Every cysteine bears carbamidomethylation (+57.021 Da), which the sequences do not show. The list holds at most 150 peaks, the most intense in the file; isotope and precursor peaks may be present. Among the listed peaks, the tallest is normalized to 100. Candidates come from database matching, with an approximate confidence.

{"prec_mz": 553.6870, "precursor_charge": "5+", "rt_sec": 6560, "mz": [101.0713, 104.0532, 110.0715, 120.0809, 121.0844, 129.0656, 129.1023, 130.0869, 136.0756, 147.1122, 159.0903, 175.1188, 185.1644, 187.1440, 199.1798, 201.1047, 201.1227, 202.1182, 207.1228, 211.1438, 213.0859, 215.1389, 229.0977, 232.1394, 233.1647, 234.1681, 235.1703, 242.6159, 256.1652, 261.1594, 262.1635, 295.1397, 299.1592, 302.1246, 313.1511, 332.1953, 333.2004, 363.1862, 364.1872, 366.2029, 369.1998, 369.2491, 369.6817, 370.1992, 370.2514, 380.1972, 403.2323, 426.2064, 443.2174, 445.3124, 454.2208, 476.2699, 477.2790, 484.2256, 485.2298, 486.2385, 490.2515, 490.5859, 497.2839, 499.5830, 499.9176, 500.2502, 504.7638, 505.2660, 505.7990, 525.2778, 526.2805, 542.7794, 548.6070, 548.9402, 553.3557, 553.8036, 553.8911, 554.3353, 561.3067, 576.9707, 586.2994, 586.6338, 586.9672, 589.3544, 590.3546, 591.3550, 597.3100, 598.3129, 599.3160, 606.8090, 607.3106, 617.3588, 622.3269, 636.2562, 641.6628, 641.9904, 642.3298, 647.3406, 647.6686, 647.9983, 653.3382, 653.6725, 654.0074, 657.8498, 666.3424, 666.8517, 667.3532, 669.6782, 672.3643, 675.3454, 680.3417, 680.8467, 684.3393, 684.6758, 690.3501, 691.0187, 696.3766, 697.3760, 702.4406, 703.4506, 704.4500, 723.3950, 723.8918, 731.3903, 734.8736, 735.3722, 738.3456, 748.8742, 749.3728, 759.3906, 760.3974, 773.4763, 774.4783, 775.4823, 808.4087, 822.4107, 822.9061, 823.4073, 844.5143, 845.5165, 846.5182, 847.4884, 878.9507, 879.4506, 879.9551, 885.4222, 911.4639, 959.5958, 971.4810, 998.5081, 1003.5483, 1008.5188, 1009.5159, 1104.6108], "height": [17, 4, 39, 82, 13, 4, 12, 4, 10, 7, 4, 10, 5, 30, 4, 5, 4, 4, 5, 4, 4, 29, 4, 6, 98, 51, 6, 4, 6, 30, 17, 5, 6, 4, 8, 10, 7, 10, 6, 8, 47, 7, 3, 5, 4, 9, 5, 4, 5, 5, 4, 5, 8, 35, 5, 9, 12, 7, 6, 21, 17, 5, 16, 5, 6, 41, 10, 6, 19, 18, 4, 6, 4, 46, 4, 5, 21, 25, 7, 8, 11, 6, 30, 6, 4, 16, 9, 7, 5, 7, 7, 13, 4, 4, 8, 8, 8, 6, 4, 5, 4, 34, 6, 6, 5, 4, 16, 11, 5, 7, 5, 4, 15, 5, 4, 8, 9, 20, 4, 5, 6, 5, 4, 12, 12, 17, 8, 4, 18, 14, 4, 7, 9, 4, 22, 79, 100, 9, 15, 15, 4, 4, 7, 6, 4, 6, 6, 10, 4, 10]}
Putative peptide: [Formyl]-SRPGVPHPDIQFHFLPSQVIDHGR
Estimated confidence: favoured, 65%
Alternative assignments: S[Formyl]RPGVPHPDIQFHFLPSQVIDHGR - outside chance, 5%
Precursor neutral mass: 2763.399 Da
Assignments, assuming the first: Imm-Q (101.0713); Imm-H (110.0715); Imm-F (120.0809); Imm-F+i (121.0844); y1 (175.1188); y2 (232.1394); y4^2 (242.6159); internal-PSQ-18 (295.1397); y5^2 (299.1592); internal-PSQ (313.1511); y3 (369.1998); b7^2 (380.1972); b4 (426.2064); y4 (484.2256); y4+i (485.2298); b9^2 (486.2385); a5 (497.2839); b13^3 (499.5830); b13^3+i (499.9176); b13^3+2i (500.2502); y9^2 (504.7638); y9^2+i (505.2660); b5 (525.2778); internal-IQFH (526.2805); b10^2 (542.7794); b14^3 (548.6070); b14^3+i (548.9402); y10^2 (561.3067); b15^3 (586.2994); b15^3+i (586.6338); b15^3+2i (586.9672); y5 (597.3100); y5+i (598.3129); y5+2i (599.3160); b11^2 (606.8090); b11^2+i (607.3106); b6 (622.3269); b17^3 (647.6686); b17^3+i (647.9983); b12^2 (680.3417); b12^2+i (680.8467); b18^3 (690.3501); y6 (696.3766); y6+i (697.3760); a7 (731.3903); b13^2 (748.8742); b13^2+i (749.3728); b7 (759.3906); b7+i (760.3974); b14^2 (822.4107); b14^2+i (822.9061); b14^2+2i (823.4073); b15^2 (878.9507); b15^2+i (879.4506); b15^2+2i (879.9551); y8 (911.4639); b9 (971.4810); y9 (1008.5188); y9+i (1009.5159)

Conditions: Species: Mus musculus. Conditions of this sample: genotype: wild type; material: kidney; extract: integral membrane fraction (carbonate-extracted); time: adult. The digestion used trypsin.